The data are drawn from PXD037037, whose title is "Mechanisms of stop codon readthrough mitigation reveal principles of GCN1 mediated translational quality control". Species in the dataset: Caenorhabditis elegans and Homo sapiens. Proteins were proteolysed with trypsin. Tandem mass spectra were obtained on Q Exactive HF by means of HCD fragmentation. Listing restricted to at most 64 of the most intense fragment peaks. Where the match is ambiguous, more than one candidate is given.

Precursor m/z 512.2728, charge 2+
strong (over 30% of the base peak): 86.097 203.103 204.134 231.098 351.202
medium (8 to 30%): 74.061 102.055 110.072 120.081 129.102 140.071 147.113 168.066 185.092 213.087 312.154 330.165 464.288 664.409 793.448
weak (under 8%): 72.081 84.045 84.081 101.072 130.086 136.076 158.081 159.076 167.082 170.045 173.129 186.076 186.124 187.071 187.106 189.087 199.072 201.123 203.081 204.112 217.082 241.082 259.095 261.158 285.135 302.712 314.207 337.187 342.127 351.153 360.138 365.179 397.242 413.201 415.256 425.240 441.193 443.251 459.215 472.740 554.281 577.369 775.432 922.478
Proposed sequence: TEESLIFGK (near certain)
Formula: C46H74N10O16 | Calculated mass: 1022.5284 Da | Error: +2.6 ppm | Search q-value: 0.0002
Interpreted peaks:
m/z 203.10: a2
m/z 351.20: y3
m/z 231.10: b2
m/z 86.10: L/I immonium
m/z 204.13: y2
m/z 793.45: y7
m/z 74.06: a1
m/z 464.29: y4
m/z 330.17: internal ESL
m/z 129.10: y1-H2O
m/z 147.11: y1
m/z 312.15: internal ESL-H2O
m/z 664.41: y6
m/z 120.08: F immonium
m/z 102.06: E immonium
m/z 213.09: b2-H2O
m/z 84.05: E-H2O immonium
m/z 186.12: y2-H2O
m/z 84.08: K-NH3 immonium
m/z 314.21: internal SLI
m/z 201.12: internal SL
m/z 130.09: y1-NH3
m/z 443.25: internal ESLI
m/z 577.37: y5
m/z 922.48: y8
m/z 360.14: b3
m/z 775.43: y7-H2O
m/z 173.13: internal SL-CO
m/z 187.11: y2-NH3
m/z 241.08: internal EE-H2O
m/z 261.16: internal IF
m/z 199.07: internal ES-H2O
m/z 217.08: internal ES
m/z 342.13: b3-H2O
m/z 259.10: internal EE
m/z 189.09: internal ES-CO